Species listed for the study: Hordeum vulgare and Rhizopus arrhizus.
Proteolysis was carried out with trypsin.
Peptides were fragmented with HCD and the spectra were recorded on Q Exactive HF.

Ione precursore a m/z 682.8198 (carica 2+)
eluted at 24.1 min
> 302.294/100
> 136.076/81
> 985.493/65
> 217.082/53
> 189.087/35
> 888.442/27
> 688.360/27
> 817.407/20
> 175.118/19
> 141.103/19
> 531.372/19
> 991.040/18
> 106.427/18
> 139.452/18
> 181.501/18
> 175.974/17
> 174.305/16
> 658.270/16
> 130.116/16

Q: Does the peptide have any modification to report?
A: No.

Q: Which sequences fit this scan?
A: SEYPAEAAEIER [near certain, 99%]

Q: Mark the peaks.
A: imm. Y 136.076 | y1 175.118 | a2 189.087 | b2 217.082 | y6 688.360 | y7 817.407 | y8 888.442 | y9 985.493

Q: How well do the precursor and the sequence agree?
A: The calculated m/z equals 682.8201; accordingly, the error equals -0.4 ppm.

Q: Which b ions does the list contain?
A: b2.